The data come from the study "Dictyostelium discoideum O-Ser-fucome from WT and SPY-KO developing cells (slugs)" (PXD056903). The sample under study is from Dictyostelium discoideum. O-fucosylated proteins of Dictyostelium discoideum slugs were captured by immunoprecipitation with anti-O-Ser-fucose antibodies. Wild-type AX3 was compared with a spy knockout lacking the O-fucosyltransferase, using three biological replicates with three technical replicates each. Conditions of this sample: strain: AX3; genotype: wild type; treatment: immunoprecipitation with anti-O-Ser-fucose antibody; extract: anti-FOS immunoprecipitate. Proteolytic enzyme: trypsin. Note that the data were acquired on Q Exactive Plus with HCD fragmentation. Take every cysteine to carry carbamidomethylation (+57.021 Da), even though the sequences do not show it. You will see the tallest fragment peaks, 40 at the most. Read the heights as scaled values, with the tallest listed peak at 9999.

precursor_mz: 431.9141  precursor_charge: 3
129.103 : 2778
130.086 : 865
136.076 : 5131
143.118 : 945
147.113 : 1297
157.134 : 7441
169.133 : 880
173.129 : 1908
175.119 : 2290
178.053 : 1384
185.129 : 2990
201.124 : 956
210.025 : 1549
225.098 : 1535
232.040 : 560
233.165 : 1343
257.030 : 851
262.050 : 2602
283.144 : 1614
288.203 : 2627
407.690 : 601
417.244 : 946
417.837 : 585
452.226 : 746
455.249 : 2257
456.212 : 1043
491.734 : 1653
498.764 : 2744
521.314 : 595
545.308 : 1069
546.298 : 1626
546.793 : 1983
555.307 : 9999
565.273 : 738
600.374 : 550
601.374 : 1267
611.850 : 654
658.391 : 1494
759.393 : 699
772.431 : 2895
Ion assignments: 175.119 [y1], 288.203 [y2], 417.244 [y3], 545.308 [y4], 658.391 [y5], 772.431 [y6], 455.249 [y7²⁺], 498.764 [y8²⁺], 555.307 [y9²⁺], 611.850 [y10²⁺], 185.129 [b2], 546.298 [y9-H2O²⁺], 546.793 [y9-NH3²⁺], 157.134 [a2], 173.129 [int. LS-CO], 201.124 [int. LS], 225.098 [int. SH], 452.226 [int. LSHN]
Best match: ALLSHNLQEIR
Confidence: 0.99
Also possible: none
PTMs: none
Elemental formula: C56H96N18O17
Calculated monoisotopic mass: 1292.7201 Da
Precursor error: +0.3 ppm
Matched intensity: 61%
Backbone bonds with an ion: 10 of 10
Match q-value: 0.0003
From protein: Ribosomal protein/NADH dehydrogenase domain-containing protein (DDB_G0272476, Q1ZXN5)
Protein positions: 5-15
Measured neutral mass: 1292.720 Da